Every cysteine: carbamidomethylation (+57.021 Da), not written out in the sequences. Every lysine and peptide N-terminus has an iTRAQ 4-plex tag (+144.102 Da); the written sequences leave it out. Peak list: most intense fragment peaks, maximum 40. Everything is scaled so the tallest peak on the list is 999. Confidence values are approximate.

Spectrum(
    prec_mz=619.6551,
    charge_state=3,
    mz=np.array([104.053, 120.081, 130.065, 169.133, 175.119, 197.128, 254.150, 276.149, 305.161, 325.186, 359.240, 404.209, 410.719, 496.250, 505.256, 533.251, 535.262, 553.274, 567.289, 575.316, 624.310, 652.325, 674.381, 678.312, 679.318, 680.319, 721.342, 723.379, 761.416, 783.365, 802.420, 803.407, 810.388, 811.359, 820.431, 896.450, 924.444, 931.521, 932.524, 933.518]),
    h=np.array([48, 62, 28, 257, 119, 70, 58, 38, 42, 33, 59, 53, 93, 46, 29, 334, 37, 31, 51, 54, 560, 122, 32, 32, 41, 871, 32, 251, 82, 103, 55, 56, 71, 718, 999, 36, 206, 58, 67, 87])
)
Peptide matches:
* MQEFMILPVGASSFR (prob. 0.99)
Chemical formula: C81[13C]3H133N20[15N]O22S2
Matched intensity: 90%
Backbone bonds with an ion: 12 of 14
Neutral mass: 1855.943 Da
Termini: one end was not made by the enzyme
Residues whose order the peaks leave open: S12-F14
Fragment matches: 104.053 imm. M | 120.081 imm. F | 169.133 int(PV-CO) | 175.119 y1+ | 197.128 int(PV) | 254.150 int(PVG) | 276.149 b1+ | 305.161 y2-NH3+ | 325.186 int(PVGA) | 404.209 b2+ | 410.719 y8++ | 496.250 y4+ | 505.256 a3+ | 533.251 b3+ | 567.289 y5+ | 624.310 y6+ | 652.325 a4+ | 680.319 b4+ | 723.379 y7+ | 783.365 a5+ | 802.420 y8-H2O+ | 803.407 y8-NH3+ | 811.359 b5+ | 820.431 y8+ | 896.450 a6+ | 924.444 b6+ | 933.518 y9+

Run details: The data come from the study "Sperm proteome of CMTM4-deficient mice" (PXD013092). The sample was prepared from Mus musculus. Experimental condition: material: sperm; itraq mix: Cmtm4 knockout and wild type. The digestion used trypsin. Run on Q Exactive.